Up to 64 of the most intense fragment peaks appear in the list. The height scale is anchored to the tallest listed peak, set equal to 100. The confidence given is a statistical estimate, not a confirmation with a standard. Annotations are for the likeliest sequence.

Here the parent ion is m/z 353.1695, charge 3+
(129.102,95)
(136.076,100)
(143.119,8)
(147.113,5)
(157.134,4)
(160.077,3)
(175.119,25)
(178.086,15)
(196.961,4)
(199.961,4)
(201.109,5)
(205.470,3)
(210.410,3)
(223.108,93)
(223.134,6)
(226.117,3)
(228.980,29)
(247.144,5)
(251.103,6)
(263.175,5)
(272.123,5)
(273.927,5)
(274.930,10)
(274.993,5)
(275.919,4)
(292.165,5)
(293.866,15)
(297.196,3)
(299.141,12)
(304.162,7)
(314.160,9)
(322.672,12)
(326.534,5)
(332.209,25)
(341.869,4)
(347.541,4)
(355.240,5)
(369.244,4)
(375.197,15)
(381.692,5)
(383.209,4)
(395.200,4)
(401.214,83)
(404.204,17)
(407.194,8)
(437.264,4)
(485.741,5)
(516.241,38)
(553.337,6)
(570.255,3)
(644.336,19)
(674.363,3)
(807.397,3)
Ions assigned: y1 +R = 175.119, y2 +E = 304.162, y3 +P = 401.214, y3²⁺ = 201.109, y4 +D = 516.241, y5 +K = 644.336, y5²⁺ = 322.672, y6 +Y = 807.397, y6²⁺ = 404.204, y7²⁺ +Y = 485.741, b2 +SY = 251.103, y3-H2O = 383.209, y5-NH3²⁺ = 314.160, y6-H2O²⁺ = 395.200, a2 = 223.108, YK internal = 292.165, YKD internal = 407.194, YYKD internal = 570.255, imm(Y) = 136.076
Call: SYYKDPER
Certainty: confident, 99%
Theoretical neutral mass: 1056.4876 Da | Precursor error: -0.9 ppm | Matched intensity: 57% | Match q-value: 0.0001

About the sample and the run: Conditions of this sample: organism: Metallosphaera javensis; material: whole cells; treatment: none (host monoculture). Digestion was done with trypsin. Spectra from Orbitrap Exploris 480, fragmentation method HCD.